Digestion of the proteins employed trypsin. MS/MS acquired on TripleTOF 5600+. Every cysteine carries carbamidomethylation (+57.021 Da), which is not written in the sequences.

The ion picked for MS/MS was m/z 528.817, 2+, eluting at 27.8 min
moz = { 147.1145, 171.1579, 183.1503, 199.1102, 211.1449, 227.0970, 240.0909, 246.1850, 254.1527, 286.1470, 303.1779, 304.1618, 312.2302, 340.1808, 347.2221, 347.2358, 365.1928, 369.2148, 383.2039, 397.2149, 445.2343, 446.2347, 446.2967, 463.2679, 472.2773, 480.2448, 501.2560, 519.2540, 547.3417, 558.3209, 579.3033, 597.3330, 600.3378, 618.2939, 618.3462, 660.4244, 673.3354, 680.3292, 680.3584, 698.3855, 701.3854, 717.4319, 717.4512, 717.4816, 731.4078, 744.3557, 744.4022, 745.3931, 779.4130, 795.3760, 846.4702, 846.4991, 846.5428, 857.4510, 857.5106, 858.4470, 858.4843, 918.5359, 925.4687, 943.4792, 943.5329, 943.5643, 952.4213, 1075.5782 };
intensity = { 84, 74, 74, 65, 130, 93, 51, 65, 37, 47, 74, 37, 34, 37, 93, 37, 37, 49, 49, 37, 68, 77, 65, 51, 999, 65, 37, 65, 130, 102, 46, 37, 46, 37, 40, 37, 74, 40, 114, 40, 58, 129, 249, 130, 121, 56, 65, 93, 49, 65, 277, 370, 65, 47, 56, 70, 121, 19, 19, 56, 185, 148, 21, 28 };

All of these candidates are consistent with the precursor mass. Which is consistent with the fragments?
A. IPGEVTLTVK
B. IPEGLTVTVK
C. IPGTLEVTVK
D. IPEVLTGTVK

Best fit: B

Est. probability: 99%
Identified fragments:
ion	m/z
y9^2	472.28
y8	846.50
y7	717.45
y9	943.53
b2	211.14
y5	547.34
y3	347.22
y1	147.11
a2	183.15
y2	246.19
y4	446.30
y9-18^2	463.27
a4	369.21
y6	660.42
b3	340.18
b4	397.21